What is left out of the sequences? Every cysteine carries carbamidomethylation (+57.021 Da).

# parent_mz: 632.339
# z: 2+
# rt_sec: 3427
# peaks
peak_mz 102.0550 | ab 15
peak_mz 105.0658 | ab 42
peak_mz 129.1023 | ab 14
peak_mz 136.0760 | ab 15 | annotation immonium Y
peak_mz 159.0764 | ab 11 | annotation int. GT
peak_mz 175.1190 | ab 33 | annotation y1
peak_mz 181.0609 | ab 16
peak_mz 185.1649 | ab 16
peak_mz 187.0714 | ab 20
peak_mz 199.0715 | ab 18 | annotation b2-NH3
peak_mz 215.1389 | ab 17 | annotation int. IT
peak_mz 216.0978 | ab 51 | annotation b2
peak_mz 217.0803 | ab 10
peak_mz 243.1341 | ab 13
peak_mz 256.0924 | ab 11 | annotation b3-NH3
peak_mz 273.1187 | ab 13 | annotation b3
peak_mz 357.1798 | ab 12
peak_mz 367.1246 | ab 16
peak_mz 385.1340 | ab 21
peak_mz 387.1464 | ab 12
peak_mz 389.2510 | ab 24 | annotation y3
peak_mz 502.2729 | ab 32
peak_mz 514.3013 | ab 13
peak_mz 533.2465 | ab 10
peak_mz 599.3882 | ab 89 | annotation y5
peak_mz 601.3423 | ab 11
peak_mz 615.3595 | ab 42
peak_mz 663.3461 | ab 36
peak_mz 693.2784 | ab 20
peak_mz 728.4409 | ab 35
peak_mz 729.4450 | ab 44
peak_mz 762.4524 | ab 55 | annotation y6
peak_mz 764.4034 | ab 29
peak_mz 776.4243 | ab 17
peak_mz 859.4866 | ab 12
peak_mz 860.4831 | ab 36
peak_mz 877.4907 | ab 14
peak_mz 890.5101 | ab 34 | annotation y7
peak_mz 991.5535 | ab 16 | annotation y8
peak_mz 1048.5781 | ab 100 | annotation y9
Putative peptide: SQGTQYPITLR
Estimated confidence: almost certain
PTMs: none
Monoisotopic mass: 1262.6619 Da
Residues whose order the peaks leave open: S1-Q2, P7-I8, T9-L10
Another precursor seems to contribute: EGSEMLINNVR/2 at m/z 631.31, with 187.0714 is b2; 502.2729 is y4; 615.3595 is y5; 728.4409 is y6; 859.4866 is y7

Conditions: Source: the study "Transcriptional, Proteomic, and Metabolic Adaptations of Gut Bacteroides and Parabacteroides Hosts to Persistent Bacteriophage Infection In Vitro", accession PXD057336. The peptides come from proteins digested with trypsin. Recorded with HCD fragmentation (instrument: Orbitrap Exploris 480).